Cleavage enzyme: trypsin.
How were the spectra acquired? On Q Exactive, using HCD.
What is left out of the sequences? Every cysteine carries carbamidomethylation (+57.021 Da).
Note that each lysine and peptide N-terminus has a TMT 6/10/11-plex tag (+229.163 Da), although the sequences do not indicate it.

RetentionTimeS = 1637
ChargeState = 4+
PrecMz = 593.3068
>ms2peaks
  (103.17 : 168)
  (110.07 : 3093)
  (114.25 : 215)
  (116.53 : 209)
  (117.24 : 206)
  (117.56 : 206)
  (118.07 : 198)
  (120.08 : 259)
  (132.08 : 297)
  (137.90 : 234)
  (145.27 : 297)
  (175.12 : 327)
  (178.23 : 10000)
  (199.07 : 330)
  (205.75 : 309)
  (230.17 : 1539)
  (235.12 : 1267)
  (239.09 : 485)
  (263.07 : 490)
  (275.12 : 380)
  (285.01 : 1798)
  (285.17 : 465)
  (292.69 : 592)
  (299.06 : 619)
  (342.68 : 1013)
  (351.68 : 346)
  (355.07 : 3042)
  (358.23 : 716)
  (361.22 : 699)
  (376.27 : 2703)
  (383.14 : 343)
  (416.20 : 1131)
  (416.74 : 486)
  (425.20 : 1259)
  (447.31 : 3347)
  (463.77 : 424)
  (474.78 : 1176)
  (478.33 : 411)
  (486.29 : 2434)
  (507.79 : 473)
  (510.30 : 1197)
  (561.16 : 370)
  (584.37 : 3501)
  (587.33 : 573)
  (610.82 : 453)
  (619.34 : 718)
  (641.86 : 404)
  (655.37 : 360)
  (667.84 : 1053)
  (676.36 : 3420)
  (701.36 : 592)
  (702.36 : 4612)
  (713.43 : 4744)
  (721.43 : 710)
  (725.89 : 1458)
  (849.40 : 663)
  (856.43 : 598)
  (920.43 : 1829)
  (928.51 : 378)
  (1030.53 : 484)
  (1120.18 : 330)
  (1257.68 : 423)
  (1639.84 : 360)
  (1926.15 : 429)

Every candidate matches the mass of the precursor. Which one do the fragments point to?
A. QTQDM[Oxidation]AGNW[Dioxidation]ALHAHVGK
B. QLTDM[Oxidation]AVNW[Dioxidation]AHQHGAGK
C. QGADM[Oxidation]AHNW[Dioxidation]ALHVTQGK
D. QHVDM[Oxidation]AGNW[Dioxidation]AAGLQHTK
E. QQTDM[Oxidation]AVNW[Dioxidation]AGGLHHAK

The answer is E.

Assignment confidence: 90%
What each peak is: 376.27 (y1 +K), 447.31 (y2 +A), 584.37 (y3 +H), 292.69 (y3^2), 721.43 (y4 +H), 361.22 (y4^2), 474.78 (y7^2 +GGL), 510.30 (y8^2 +A), 619.34 (y9^2 +W[Dioxidation]), 676.36 (y10^2 +N), 725.89 (y11^2 +V), 358.23 (b1 +Q), 486.29 (b2 +Q), 587.33 (b3 +T), 702.36 (b4 +D), 849.40 (b5 +M[Oxidation]), 920.43 (b6 +A), 610.82 (y9-NH3^2), 667.84 (y10-NH3^2), 856.43 (b6-CH4SO), 263.07 (internal DM[Oxidation]), 275.12 (internal HH), 110.07 (imm(H)), 230.17 (tag ion)